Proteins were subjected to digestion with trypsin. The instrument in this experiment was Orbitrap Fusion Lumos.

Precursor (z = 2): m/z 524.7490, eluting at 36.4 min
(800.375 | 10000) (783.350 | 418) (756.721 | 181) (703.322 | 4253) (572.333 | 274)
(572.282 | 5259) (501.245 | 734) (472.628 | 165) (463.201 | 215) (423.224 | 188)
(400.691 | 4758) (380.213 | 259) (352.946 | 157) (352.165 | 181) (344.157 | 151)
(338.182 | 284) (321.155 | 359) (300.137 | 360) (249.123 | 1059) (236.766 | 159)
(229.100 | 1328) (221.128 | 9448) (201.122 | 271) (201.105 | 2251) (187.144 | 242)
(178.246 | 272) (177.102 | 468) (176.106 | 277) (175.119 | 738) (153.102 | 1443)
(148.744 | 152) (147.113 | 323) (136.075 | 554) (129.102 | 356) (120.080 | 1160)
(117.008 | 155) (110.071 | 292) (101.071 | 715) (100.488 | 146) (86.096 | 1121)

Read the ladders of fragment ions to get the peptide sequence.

At charge 2+, a precursor m/z of 524.7490 gives a neutral mass of 1047.483 Da.

y ladder as read from the C-terminus, with water plus a proton (19.018) as the base:
y1 175.119: +156.101 = R
y2 338.182: +163.063 = Y
y3 501.245: +163.063 = Y
y4 572.282: +71.037 = A
y5 703.322: +131.040 = M
y6 800.375: +97.053 = P
MH+ exceeds the last y ion by 248.12, corresponding to possibly F + T (order not shown)

The steps fix [248.12 Da]PMAYYR, where a mass stands for residues that they leave open.

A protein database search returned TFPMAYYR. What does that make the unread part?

- TF: calculated 248.116, observed 248.12
The whole peptide comes to 1047.485 Da, against 1047.483 measured.

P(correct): 0.99
Assigned peaks:
  175.12 y1
  338.18 y2
  501.25 y3
  572.28 y4
  703.32 y5
  352.17 y5^2+
  800.38 y6
  400.69 y6^2+
  249.12 b2
  321.16 y2-NH3
  783.35 y6-NH3
  221.13 a2
  201.11 int(PM-CO)
  229.10 int(PM)
  300.14 int(PMA)
  463.20 int(PMAY)
  120.08 imm. F
  136.08 imm. Y